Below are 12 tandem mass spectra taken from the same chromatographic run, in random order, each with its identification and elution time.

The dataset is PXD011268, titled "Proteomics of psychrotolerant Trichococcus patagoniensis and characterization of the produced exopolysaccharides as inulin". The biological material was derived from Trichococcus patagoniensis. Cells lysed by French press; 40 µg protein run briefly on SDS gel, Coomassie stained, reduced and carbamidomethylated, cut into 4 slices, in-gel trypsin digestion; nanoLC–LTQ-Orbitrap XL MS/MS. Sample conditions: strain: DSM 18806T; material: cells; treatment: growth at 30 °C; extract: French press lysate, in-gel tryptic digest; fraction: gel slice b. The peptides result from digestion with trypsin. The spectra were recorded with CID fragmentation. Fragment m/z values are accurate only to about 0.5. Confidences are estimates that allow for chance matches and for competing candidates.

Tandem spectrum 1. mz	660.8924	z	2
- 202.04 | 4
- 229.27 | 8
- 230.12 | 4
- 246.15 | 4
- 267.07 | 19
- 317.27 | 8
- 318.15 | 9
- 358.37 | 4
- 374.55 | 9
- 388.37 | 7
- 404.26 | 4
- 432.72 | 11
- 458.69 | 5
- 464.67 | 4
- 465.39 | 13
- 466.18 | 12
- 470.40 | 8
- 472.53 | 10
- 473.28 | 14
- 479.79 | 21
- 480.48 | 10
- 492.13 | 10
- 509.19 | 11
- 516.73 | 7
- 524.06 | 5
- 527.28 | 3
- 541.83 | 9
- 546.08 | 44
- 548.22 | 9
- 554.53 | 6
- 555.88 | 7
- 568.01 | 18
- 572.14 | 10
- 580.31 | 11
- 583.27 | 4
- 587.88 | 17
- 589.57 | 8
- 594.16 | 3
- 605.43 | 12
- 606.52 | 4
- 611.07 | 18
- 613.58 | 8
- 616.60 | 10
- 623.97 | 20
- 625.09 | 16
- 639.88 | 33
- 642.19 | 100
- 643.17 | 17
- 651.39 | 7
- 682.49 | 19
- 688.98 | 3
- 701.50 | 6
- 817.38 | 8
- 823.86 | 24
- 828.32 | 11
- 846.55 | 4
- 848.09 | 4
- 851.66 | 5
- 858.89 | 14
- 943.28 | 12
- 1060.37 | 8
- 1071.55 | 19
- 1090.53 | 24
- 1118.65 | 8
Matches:
  VMFPLIFVLNK (prob. 0.99)
Identified fragments: y4 = 473.28, y9++ = 546.08, y7 = 846.55, y8 = 943.28, b9 = 1060.37, y9 = 1090.53
Eluted at 57.3 min

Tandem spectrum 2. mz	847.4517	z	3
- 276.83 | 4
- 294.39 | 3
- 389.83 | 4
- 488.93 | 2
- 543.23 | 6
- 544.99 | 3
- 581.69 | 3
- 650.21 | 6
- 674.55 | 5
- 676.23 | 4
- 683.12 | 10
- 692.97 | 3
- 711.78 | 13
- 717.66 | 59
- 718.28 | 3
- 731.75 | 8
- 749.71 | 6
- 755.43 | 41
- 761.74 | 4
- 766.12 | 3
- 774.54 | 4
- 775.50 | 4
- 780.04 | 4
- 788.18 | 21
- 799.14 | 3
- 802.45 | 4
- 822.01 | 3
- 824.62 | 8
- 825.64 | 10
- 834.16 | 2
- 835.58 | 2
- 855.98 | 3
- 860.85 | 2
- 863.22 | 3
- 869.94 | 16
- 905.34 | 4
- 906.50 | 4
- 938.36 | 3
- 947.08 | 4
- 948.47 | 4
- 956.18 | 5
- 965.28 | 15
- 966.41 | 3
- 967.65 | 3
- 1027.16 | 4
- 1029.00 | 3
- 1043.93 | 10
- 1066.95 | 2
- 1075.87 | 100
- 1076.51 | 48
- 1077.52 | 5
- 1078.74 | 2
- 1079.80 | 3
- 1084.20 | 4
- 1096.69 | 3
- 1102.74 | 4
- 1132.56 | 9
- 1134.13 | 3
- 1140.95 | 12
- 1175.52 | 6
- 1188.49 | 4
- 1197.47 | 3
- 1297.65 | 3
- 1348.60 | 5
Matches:
  LYIPEQM(ox)GM(ox)RNPIYATSIGLIK (prob. 0.99)
Identified fragments: y5 = 543.23, b11++ = 683.12, y19-H2O+++ = 711.78, y19+++ = 717.66, b12++ = 731.75, y20+++ = 755.43, y8 = 802.45, y15++ = 825.64, b14++ = 869.94, b15++ = 905.34, y9 = 965.28, y9 M+1 = 966.41, y19++ = 1075.87, y20++ = 1132.56, b20++ = 1140.95, y11 = 1175.52, b21++ = 1197.47
Eluted at 39.8 min

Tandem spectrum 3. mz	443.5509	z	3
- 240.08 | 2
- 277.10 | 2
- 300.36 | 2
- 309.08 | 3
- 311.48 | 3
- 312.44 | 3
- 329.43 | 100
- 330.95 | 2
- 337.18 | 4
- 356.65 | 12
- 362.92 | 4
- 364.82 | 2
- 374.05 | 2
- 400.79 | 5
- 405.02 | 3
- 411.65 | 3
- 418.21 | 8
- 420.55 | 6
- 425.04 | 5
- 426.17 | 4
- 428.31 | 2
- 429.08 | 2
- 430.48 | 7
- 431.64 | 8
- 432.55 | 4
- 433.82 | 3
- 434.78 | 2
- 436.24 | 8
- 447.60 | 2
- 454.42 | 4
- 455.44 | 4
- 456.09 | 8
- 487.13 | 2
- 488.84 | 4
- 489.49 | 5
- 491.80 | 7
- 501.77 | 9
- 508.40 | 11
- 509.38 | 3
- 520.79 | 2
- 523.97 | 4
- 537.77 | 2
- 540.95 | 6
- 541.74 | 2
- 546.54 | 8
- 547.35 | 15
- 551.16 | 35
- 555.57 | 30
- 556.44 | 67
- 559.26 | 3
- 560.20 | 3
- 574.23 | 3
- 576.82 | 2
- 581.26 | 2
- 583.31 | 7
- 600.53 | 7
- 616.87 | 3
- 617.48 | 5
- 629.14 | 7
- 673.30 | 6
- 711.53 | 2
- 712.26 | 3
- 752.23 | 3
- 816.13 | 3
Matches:
  HGLQFEQAENR (prob. 0.95)
Identified fragments: b6++ = 356.65, b4 = 436.24, b8++ = 456.09, b5 = 583.31, b6 = 712.26
Eluted at 18.3 min

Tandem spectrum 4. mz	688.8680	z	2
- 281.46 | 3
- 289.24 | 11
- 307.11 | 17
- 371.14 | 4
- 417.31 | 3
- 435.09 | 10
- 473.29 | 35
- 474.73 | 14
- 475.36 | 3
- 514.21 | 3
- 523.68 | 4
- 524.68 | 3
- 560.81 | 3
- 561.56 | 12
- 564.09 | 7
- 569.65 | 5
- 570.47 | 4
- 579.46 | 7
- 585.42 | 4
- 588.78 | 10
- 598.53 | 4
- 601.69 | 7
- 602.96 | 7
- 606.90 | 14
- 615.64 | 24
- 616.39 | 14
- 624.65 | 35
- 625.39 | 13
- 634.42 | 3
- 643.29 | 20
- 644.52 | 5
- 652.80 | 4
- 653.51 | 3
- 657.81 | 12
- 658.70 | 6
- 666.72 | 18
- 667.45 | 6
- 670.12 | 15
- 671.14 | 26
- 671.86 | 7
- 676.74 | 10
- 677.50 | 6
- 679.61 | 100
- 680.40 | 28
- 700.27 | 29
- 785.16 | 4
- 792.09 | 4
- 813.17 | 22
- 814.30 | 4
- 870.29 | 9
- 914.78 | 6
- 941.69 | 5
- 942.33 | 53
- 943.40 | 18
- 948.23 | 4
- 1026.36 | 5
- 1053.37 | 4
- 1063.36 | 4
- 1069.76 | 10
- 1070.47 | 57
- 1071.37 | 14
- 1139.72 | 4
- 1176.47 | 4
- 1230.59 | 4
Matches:
  TVLDRDIEKC(cam)K (prob. 0.99)
Identified fragments: y2 = 307.11, y3 = 435.09, y7++ = 474.73, y4 = 564.09, y9++ = 588.78, prec-H2O++ = 679.61, b6 = 700.27, b8 = 942.33, b8 M+1 = 943.40, b9-NH3 = 1053.37, y8 = 1063.36, b9 = 1070.47, b9 M+1 = 1071.37, y9 = 1176.47, b10 = 1230.59
Eluted at 15.7 min

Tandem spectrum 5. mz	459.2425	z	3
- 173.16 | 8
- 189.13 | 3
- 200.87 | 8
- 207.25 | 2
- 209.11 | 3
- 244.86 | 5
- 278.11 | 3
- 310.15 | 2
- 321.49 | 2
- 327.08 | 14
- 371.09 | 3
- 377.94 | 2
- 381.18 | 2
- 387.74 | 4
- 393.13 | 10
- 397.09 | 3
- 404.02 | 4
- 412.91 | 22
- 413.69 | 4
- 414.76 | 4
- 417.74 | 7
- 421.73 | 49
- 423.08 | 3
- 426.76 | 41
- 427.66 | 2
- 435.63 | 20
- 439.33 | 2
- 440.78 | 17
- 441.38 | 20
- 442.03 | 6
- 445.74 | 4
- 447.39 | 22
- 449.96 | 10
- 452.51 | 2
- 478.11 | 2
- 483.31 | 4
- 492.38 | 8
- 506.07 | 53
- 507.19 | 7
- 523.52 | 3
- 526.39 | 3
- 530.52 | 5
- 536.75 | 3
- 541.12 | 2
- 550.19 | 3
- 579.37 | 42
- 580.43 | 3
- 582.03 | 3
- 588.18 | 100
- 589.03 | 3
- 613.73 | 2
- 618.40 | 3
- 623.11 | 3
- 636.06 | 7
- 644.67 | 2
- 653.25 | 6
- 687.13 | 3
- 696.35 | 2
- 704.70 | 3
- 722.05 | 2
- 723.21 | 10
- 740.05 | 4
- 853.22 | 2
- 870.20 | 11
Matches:
  SLAHLNSFLDKM (prob. 0.99)
Identified fragments: b2 = 200.87, y2 = 278.11, y5++ = 327.08, y3 = 393.13, b8++ = 435.63, y4 = 506.07, y4 M+1 = 507.19, y10-H2O++ = 579.37, y10++ = 588.18, y11++ = 644.67, y5 = 653.25, b7 = 723.21, y6 = 740.05, b8 = 870.20
Eluted at 39.3 min

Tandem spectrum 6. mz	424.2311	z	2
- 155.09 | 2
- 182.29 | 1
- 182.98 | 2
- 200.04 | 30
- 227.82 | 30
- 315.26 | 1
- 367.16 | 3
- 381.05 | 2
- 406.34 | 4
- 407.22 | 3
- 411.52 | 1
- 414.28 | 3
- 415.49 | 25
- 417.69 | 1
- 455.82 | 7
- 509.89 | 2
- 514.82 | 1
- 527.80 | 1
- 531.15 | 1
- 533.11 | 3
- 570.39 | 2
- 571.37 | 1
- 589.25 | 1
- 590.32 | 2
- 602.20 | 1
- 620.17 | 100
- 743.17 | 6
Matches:
  NISLSGEK (prob. 0.98)
Identified fragments: a2 = 200.04, b2 = 227.82, y7++ = 367.16, y5 = 533.11, y6 = 620.17
Eluted at 16.4 min

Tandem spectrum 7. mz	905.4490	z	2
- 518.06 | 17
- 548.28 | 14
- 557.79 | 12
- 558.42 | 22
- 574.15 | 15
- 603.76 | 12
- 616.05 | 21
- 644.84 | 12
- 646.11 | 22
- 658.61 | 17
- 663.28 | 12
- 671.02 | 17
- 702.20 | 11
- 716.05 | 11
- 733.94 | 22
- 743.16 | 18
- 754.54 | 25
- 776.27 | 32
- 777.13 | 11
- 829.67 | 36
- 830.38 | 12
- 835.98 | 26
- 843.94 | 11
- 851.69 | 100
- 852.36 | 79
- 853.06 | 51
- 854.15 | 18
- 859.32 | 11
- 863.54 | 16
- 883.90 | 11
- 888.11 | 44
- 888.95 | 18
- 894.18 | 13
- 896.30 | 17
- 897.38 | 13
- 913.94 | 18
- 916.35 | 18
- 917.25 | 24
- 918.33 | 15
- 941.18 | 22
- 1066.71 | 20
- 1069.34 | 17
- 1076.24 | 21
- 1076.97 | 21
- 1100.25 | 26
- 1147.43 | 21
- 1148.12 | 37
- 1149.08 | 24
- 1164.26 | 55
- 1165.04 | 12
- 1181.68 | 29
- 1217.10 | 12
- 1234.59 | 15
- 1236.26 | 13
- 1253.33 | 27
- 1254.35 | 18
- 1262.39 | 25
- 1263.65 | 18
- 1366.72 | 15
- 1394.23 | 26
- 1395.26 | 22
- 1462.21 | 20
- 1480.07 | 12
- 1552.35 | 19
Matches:
  TSDLMDAC(cam)SSAILNAIK (prob. 0.99)
Identified fragments: b5 = 548.28, y5 = 558.42, b6 = 663.28, y8 = 829.67, b8 = 894.18, prec-H2O++ = 896.30, y9 = 916.35, y11 = 1147.43, b12-H2O = 1234.59, y12 = 1262.39
Eluted at 44.8 min

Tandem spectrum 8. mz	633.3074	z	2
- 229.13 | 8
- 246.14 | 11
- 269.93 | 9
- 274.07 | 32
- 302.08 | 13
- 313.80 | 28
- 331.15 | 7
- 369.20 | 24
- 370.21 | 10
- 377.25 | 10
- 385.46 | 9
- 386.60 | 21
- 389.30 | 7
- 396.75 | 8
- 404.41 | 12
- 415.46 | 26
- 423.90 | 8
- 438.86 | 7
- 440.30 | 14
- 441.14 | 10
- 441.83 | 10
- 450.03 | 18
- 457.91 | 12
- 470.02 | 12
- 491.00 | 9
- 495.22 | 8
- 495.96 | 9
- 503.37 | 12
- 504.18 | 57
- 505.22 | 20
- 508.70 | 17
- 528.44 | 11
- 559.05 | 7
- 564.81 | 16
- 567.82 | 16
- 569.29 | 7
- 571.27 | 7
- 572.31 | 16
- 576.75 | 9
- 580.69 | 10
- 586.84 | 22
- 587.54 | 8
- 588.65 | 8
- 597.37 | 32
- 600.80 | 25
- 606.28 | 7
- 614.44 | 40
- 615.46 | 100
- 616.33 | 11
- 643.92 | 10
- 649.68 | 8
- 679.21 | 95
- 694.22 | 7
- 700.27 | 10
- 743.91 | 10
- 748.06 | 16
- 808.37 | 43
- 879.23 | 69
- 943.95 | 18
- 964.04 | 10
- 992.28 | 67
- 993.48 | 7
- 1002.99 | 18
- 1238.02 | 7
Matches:
  IC(cam)LAEPEMFR (prob. 0.99)
Identified fragments: a2 = 246.14, b2 = 274.07, y5-H2O++ = 331.15, b3-H2O = 369.20, y7++ or b4-H2O = 440.30, b4 = 457.91, a5 = 559.05, b5-H2O = 569.29, y9++ = 576.75, y5 = 679.21, y6 = 808.37, y7 = 879.23, y8 = 992.28
Eluted at 36.4 min

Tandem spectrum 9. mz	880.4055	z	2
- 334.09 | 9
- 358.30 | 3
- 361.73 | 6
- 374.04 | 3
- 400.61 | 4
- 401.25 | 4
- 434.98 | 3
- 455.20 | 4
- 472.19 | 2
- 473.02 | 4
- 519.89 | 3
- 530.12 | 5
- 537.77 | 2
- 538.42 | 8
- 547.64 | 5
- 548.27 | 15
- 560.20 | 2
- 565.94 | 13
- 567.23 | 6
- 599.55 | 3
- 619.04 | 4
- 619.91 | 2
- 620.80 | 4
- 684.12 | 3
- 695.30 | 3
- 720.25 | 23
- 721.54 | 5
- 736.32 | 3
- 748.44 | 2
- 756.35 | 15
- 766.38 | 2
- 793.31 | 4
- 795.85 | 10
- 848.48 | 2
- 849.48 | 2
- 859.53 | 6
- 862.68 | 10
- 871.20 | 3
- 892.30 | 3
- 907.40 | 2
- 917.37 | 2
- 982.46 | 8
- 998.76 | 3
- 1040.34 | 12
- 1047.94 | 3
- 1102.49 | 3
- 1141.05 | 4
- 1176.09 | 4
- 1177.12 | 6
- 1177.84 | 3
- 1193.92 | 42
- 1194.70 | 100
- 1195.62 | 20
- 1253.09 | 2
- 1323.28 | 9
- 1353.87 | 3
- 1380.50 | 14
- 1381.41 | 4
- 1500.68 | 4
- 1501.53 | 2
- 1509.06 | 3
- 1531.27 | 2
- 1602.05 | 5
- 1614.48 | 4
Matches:
  FTMGEPDFDTPDFIK (prob. 0.99)
Identified fragments: b5-H2O = 548.27, b5 = 565.94, y5 = 619.04, y6 = 720.25, y13++ = 756.35, b8-H2O = 907.40, y8 = 982.46, b9 = 1040.34, y10 = 1194.70, y10 M+1 = 1195.62, y11 = 1323.28, y12 = 1380.50, y12 M+1 = 1381.41, b13 = 1500.68, b13 M+1 = 1501.53
Eluted at 43.2 min

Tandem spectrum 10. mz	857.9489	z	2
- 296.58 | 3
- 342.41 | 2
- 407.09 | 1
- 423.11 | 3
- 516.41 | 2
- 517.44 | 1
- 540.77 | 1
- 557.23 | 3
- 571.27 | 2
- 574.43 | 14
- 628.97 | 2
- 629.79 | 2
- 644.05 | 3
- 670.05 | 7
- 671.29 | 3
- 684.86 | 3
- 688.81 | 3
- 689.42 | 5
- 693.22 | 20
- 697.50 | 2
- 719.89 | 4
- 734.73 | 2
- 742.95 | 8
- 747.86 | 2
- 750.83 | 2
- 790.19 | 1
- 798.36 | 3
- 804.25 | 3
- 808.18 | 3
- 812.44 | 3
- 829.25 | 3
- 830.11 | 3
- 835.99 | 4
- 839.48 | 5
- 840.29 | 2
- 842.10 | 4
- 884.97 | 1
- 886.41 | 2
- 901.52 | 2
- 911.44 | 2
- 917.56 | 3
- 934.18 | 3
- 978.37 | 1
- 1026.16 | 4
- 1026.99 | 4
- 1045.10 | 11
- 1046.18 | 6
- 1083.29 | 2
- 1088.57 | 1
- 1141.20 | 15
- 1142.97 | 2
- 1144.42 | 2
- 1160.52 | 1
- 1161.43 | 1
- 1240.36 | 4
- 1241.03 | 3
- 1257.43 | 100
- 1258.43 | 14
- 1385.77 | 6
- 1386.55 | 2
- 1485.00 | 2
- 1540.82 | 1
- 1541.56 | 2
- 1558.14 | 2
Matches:
  VMVKPDQLDDSQAIR (prob. 0.99)
Identified fragments: y5-NH3 = 557.23, y5 = 574.43, y6 = 689.42, y12++ = 693.22, y13++ = 742.95, b7 = 798.36, y7 = 804.25, b8 = 911.44, y8 = 917.56, b10 = 1141.20, y11 = 1257.43, y11 M+1 = 1258.43, y12 = 1385.77, b14 = 1540.82
Eluted at 23.0 min

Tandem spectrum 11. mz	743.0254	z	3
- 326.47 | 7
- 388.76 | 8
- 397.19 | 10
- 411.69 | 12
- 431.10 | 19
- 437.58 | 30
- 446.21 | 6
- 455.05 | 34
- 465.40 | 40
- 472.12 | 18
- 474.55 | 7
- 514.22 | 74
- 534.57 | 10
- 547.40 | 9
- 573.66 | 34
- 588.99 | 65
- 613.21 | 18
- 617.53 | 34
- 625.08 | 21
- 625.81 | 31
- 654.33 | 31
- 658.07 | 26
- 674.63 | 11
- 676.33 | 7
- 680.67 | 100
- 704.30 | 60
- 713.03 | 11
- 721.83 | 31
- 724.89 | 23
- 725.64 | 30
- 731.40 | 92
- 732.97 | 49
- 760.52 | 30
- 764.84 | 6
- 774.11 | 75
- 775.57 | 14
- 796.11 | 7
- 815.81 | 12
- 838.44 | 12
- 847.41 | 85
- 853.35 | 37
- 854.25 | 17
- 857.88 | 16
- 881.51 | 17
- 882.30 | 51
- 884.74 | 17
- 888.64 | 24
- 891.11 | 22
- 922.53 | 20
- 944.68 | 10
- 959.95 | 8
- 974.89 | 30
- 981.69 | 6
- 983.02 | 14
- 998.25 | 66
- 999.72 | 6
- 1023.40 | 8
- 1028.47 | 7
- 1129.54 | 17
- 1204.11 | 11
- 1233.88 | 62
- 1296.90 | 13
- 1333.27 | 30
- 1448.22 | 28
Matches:
  (pyro)-QTDKPFM(ox)M(ox)PIEDVFSITGR (prob. 0.95)
Identified fragments: y4 = 446.21, y11++ = 617.53, y6 = 680.67, b12++ = 724.89, y13++ = 764.84, b7 = 847.41, b17++ = 998.25, y9 = 1023.40, y11 = 1233.88
Eluted at 46.1 min

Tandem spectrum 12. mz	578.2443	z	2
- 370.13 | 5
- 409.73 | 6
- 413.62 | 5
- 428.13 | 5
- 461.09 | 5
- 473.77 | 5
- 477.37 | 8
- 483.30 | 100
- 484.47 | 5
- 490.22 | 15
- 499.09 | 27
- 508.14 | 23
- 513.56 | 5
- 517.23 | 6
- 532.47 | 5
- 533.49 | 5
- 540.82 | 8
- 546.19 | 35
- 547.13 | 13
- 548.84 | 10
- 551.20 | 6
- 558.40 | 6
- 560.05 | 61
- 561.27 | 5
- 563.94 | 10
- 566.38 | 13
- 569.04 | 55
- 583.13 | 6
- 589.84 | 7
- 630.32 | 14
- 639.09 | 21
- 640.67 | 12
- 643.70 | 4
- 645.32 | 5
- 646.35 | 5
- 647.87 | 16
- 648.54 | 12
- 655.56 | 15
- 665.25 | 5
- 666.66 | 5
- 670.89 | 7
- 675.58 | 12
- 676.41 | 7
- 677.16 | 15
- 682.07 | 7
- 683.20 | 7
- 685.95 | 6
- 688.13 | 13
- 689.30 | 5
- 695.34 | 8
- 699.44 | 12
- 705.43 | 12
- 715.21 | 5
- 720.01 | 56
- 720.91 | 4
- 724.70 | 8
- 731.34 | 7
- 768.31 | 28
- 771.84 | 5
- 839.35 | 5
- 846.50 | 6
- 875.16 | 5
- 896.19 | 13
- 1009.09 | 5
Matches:
  GTTGAEMGM(ox)ER (prob. 0.99)
Identified fragments: b5-H2O = 370.13, y4-H2O or y9-H2O++ = 490.22, b6-H2O or y9++ = 499.09, y4 = 508.14, b6 = 517.23, prec-H2O++ = 569.04, b7-H2O = 630.32, y5 = 639.09, b8 = 705.43, y6 = 768.31, y7 = 839.35, y8 = 896.19
Eluted at 10.0 min